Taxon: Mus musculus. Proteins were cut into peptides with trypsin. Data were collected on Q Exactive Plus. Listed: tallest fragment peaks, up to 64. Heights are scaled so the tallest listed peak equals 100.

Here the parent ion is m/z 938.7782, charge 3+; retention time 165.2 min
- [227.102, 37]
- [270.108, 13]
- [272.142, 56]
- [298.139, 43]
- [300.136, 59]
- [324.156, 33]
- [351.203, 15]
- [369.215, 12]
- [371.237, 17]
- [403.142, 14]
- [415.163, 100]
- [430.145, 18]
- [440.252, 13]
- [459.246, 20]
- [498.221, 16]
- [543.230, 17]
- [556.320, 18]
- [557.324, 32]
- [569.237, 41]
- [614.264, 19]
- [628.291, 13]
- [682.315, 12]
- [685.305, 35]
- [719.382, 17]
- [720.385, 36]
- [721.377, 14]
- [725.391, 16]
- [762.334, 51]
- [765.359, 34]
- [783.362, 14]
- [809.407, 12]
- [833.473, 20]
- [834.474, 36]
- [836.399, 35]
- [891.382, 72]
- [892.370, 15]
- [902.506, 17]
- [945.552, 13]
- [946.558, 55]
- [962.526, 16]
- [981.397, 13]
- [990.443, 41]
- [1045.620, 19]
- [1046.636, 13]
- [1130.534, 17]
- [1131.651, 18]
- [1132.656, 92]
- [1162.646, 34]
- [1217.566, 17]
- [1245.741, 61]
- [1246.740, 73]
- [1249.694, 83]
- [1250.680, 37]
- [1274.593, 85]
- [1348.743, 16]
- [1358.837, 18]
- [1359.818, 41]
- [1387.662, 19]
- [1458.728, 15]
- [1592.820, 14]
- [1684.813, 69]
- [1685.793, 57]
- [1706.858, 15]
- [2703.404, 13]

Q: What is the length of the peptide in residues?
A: 25 residues.

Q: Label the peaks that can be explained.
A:
y3 +FHR: 459.246
y6 +GMD: 762.334
y7 +E: 891.382
y8 +V: 990.443
y10 +NL: 1217.566
y11 +G: 1274.593
y12 +L: 1387.662
y13 +A: 1458.728
y15 +PE: 1684.813
b2 +[Delta:H(2)C(2)]-IC[Carbamidomethyl]: 300.136
b3 +D: 415.163
b5 +PG: 569.237
b6 +L: 682.315
b7 +T: 783.362
b10 +AFE: 1130.534
b7-H2O: 765.359
b8-H2O: 836.399
a2: 272.142
DPG internal: 270.108
PEA internal: 298.139
PGLT internal: 369.215
PGLTA internal: 440.252

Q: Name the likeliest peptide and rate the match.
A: [Delta:H(2)C(2)]-IC[Carbamidomethyl]DPGLTAFEPEALGNLVEGMDFHR, probability 0.90

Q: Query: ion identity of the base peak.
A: Ion b3 is the peak at m/z 415.163: the first 3 residues (ICD), charge 1+.

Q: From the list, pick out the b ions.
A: b2, b3, b5, b6, b7 and b10.